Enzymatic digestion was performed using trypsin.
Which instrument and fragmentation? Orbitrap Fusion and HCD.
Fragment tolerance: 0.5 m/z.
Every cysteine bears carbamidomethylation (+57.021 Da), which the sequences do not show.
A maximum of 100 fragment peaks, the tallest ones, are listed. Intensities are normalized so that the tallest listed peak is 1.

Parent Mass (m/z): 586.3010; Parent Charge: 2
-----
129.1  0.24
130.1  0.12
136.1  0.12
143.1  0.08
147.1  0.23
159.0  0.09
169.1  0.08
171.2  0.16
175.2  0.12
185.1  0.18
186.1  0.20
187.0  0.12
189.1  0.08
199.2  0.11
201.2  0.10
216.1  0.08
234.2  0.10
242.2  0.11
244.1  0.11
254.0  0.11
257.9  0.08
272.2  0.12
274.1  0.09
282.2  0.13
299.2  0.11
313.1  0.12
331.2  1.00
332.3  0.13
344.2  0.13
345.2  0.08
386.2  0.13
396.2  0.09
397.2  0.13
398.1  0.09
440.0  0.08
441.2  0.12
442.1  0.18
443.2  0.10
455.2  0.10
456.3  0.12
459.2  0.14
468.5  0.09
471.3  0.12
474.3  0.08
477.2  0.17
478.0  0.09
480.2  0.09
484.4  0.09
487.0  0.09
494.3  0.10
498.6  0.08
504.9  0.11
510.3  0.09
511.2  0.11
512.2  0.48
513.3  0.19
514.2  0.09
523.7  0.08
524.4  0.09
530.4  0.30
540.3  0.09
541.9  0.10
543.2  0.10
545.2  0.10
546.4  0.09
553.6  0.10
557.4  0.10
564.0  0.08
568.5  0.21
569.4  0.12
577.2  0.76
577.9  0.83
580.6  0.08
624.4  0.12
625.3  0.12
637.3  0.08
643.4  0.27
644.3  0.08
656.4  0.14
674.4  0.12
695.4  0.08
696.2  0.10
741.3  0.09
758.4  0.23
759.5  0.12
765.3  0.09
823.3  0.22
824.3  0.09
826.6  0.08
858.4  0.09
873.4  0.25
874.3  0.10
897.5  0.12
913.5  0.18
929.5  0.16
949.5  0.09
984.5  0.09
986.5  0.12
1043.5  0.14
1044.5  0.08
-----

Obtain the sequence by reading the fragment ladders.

At charge 2+, a precursor m/z of 586.3010 gives a neutral mass of 1170.587 Da.

Stepping through the y ions from the C-terminus, beginning from water plus a proton (19.018):
y1 147.1: +128.1 = K/Q
y2 234.2: +87.1 = S
y3 331.2: +97.0 = P
y4 459.2: +128.0 = K/Q
y5 530.4: +71.2 = A
y6 643.4: +113.0 = L/I
y7 758.4: +115.0 = D
y8 873.4: +115.0 = D
y9 986.5: +113.1 = L/I
y10 1043.5: +57.0 = G
Delta (MH+ - last y): 128.1 = K/Q

b series read N-terminus first; origin at a proton (1.007):
b2 186.1: +185.1 = a mass that would fit A + N, or G + K/Q
b3 299.2: +113.1 = L/I

QGLDDLAQPSK is the matched peptide, and its calculated mass is 1170.588 Da. The mass differences alone cannot distinguish L from I or K from Q.

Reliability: 0.99
Peak labels:
331.2 y3+
577.2 parent-H2O++
512.2 b5-NH3+ or y5-H2O+
530.4 y5+
643.4 y6+
873.4 y8+
129.1 y1-H2O+
758.4 y7+
147.1 y1+
186.1 b2+
1043.5 y10+
459.2 y4+
282.2 b3-NH3+
386.2 a4+
397.2 b4-NH3+
625.3 y6-H2O+ or b6-NH3+
759.5 y7+ isotope
986.5 y9+
511.2 b5-H2O+
299.2 b3+
874.3 y8+ isotope
234.2 y2+
396.2 b4-H2O+
741.3 y7-NH3+
169.1 b2-NH3+
695.4 b7-H2O+
1044.5 y10+ isotope
644.3 y6+ isotope